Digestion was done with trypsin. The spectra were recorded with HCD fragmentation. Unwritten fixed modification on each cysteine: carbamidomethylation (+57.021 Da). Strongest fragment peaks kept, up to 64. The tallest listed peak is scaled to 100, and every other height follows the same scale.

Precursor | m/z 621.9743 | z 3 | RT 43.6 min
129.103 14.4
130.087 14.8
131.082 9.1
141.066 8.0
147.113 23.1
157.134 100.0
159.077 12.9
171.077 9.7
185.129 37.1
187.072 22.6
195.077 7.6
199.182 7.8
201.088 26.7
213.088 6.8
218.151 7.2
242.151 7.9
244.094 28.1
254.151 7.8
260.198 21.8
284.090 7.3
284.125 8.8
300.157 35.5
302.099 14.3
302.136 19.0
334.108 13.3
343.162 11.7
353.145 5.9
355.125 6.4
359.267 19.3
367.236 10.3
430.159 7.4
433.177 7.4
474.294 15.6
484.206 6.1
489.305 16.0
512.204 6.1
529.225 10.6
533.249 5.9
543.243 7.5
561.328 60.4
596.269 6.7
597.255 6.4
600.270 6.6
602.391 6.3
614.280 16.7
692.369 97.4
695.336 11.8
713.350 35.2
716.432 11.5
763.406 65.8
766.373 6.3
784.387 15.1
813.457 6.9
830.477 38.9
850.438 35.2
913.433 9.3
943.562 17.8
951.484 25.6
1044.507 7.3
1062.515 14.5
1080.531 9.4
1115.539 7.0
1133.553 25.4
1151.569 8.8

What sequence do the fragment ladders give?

The uncharged mass of the precursor at m/z 621.9743 (3+) is 1862.901 Da.

Start at 19.018 (water plus a proton) and follow the y series from the C-terminus:
y1 147.113: +128.095 = K
y2 260.198: +113.085 = L/I
y3 359.267: +99.069 = V
y4 474.294: +115.027 = D
y5 561.328: +87.034 = S
y6 692.369: +131.041 = M
y7 763.406: +71.037 = A
y8 850.438: +87.032 = S
y9 951.484: +101.046 = T
y10 1080.531: +129.047 = E
y11 1151.569: +71.038 = A
Difference between MH+ and the last y ion: 712.34 = residues not identified by this step

b ions, from the N-terminus, starting at a proton (1.007):
b2 185.129: +184.122 = tentatively A + L/I, order unknown
b3 242.151: +57.022 = G
b 614.280: +372.129 = residues not identified by this step
b 713.350: +99.070 = V
b 784.387: +71.037 = A
b 913.433: +129.046 = E

Sequence with mass gaps: <184.122>G<372.129>VAETSAMSDVLK. Read L as L or I.

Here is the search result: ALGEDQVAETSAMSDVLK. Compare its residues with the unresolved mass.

184.122: AL, 184.121 by calculation
372.129: EDQ, 372.128 by calculation
Its calculated mass is 1862.893 Da, and the precursor gives 1862.901.

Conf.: confident
Peak labels: 147.113 [y1]; 260.198 [y2]; 359.267 [y3]; 474.294 [y4]; 561.328 [y5]; 692.369 [y6]; 763.406 [y7]; 850.438 [y8]; 951.484 [y9]; 1080.531 [y10]; 1151.569 [y11]; 185.129 [b2]; 242.151 [b3]; 614.280 [b6]; 713.350 [b7]; 784.387 [b8]; 913.433 [b9]; 129.103 [y1-H2O]; 130.087 [y1-NH3]; 1062.515 [y10-H2O]; 1133.553 [y11-H2O]; 596.269 [b6-H2O]; 597.255 [b6-NH3]; 695.336 [b7-H2O]; 766.373 [b8-H2O]; 157.134 [a2]; 131.082 [internal SA-CO]; 141.066 [internal SA-H2O]; 159.077 [internal SA]; 187.072 [internal GE]; 201.088 [internal AE]; 244.094 [internal DQ]; 284.090 [internal GED-H2O]; 284.125 [internal AET-H2O]; 300.157 [internal LGE]; 302.099 [internal GED]; 302.136 [internal AET]; 334.108 [internal MSD]; 343.162 [internal DQV]; 430.159 [internal GEDQ]; 433.177 [internal MSDV]